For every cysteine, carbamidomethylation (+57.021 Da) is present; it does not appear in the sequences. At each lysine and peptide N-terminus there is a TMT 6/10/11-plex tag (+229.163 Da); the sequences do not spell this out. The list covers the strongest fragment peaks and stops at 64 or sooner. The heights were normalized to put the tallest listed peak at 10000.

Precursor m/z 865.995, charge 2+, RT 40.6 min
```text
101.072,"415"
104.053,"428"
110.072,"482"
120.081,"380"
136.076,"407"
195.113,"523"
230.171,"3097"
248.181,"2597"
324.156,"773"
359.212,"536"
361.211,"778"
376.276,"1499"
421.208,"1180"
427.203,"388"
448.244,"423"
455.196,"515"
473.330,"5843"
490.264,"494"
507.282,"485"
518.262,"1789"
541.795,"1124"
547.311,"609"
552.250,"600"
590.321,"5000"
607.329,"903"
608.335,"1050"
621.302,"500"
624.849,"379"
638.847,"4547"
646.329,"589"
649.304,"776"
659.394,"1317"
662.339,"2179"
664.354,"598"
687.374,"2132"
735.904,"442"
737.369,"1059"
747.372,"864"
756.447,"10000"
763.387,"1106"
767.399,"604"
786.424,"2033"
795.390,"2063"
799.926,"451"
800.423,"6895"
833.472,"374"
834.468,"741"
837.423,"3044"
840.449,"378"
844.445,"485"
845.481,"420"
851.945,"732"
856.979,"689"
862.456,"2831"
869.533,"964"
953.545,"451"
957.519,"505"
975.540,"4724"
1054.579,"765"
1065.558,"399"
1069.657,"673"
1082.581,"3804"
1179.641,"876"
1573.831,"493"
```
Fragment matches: 756.447 (y5), 975.540 (b7), 230.171 (tag ion), 862.456 (b6), 662.339 (b4), 376.276 (y1), 659.394 (y4), 763.387 (b5), 869.533 (y6), 361.211 (b1), 1054.579 (b8-H2O), 1069.657 (y8), 547.311 (b3), 844.445 (b6-H2O), 104.053 (imm. M), 448.244 (b2)
Best hit: MSVDTVIPPGEK
Match confidence: confident, 99%
Modified residues: only the fixed ones | Molecular formula: C71[13C]8H133N15[15N]2O23S | Matched intensity: 34% | Cleavages seen: 9 of 11 | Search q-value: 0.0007 | Taxon: Rattus norvegicus | Precursor neutral mass: 1729.975 Da | Specificity: one end was not made by the enzyme

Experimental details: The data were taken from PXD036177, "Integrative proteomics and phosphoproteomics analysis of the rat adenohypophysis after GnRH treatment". The sample under study is from Rattus norvegicus. Experimental condition: material: adenohypophysis; multiplexed conditions: negative control and GnRH (gonadorelin) treated. Digestion: trypsin. The spectra come from Q Exactive HF, and fragmentation was by HCD.